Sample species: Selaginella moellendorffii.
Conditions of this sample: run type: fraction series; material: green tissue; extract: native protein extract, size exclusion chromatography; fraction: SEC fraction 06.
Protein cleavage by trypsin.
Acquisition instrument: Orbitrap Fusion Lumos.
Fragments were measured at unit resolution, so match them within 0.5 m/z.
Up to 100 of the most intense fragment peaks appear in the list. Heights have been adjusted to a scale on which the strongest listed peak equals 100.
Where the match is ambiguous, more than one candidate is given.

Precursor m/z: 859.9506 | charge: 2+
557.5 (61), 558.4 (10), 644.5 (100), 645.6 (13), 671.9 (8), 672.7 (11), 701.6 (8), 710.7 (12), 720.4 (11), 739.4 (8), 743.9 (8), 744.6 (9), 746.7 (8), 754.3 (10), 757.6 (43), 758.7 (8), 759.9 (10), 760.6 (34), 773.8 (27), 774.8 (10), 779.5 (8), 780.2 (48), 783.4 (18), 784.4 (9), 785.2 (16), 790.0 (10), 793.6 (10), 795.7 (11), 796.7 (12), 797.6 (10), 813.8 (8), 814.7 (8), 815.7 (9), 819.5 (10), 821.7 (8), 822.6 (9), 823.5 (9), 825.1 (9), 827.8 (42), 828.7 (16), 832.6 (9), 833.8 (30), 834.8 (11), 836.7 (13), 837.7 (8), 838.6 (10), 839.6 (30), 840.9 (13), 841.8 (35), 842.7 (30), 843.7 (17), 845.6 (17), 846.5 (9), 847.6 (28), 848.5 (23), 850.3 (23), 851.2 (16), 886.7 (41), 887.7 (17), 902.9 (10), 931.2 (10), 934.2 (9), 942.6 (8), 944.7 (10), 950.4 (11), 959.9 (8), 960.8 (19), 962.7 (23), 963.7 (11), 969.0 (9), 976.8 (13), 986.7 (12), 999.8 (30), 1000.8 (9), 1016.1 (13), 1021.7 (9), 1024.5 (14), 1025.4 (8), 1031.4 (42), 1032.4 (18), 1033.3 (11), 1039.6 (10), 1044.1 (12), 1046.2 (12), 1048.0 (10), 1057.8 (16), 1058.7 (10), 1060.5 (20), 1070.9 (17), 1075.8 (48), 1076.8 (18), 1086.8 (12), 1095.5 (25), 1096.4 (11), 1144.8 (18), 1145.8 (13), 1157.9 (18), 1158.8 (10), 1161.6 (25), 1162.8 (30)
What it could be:
#1 LVSDFSALELSPVEGR, very strong, 99%
Modified residues: none
Calculated mass: 1717.8887 Da
Precursor mass error: -1.2 ppm
Share of listed intensity explained: 29%
Bond coverage: 5 of 15
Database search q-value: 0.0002
Measured neutral mass: 1717.887 Da
Order taken from the database: L1-A7, P12-R16
Peak identities:
  557.5 y5
  558.4 y5 isotope
  644.5 y6
  645.6 y6 isotope
  757.6 y7
  758.7 y7 isotope
  886.7 y8
  887.7 y8 isotope
  962.7 b9
  963.7 b9 isotope
  999.8 y9
  1000.8 y9 isotope
  1075.8 b10
  1076.8 b10 isotope
  1144.8 b11-H2O
  1145.8 b11-H2O isotope
  1162.8 b11